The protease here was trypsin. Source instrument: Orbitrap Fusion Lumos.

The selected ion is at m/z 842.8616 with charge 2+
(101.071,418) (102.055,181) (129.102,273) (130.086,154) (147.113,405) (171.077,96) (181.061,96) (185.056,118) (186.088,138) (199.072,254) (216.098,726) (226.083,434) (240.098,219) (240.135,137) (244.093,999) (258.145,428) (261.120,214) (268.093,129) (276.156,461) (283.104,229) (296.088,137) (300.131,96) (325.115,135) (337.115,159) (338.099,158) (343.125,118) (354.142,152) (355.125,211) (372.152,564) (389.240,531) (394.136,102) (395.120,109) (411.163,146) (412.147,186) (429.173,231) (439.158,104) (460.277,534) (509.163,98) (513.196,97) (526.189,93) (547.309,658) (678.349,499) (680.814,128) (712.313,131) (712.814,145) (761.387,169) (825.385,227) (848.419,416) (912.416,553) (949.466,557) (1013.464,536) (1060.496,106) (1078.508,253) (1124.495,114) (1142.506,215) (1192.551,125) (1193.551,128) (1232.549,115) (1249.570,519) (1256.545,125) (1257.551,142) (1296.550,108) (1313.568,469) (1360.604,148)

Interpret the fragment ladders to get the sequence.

The precursor at m/z 842.8616, charge 2+, has a neutral mass of 1683.709 Da.

y ions in order from the C-terminus, measured from water plus a proton (19.018):
y1 147.113: +128.095 = K
y2 276.156: +129.043 = E
y3 389.240: +113.084 = L/I
y4 460.277: +71.037 = A
y5 547.309: +87.032 = S
y6 678.349: +131.040 = M
y7 825.385: +147.036 = M(+15.99)
y8 912.416: +87.031 = S
y9 1013.464: +101.048 = T
y10 1142.506: +129.042 = E
y11 1256.545: +114.039 = N
y12 1313.568: +57.023 = G
Subtracting the last y ion from MH+: 371.15 = residues not identified by this step

The b-ion series, read from the N-terminus, with a start of 1.007 (one proton):
b2 244.093: +243.086 = a gap, perhaps D + Q, or E + N, or G + W
b3 372.152: +128.059 = Q
b4 429.173: +57.021 = G

Putting the steps together: [243.086 Da]QGNETSM(+15.99)MSALEK. This is not a full sequence. I and L are not distinguished.

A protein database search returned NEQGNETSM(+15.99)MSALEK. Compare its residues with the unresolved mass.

NE weighs 243.086, for the gap of 243.086.
Total: 1683.708 Da calculated, 1683.709 Da from the precursor.

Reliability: very likely
Peak labels: 101.071 immonium Q; 102.055 immonium E; 129.102 y1-H2O; 130.086 y1-NH3; 147.113 y1; 186.088 int. QG; 216.098 a2; 226.083 b2-H2O; 244.093 b2; 258.145 y2-H2O; 276.156 y2; 300.131 int. QGN; 354.142 b3-H2O; 355.125 b3-NH3; 372.152 b3; 389.240 y3; 411.163 b4-H2O; 412.147 b4-NH3; 429.173 b4; 460.277 y4; 526.189 b5-NH3; 547.309 y5; 678.349 y6; 712.313 y13-H2O++; 712.814 y13-H2O++ iso1; 761.387 y7-CH4SO; 825.385 y7; 848.419 y8-CH4SO; 912.416 y8; 949.466 y9-CH4SO; 1013.464 y9; 1078.508 y10-CH4SO; 1124.495 y10-H2O; 1142.506 y10; 1192.551 y11-CH4SO; 1193.551 y11-CH4SO iso1; 1249.570 y12-CH4SO; 1256.545 y11; 1257.551 y11 iso1; 1296.550 y12-NH3; 1313.568 y12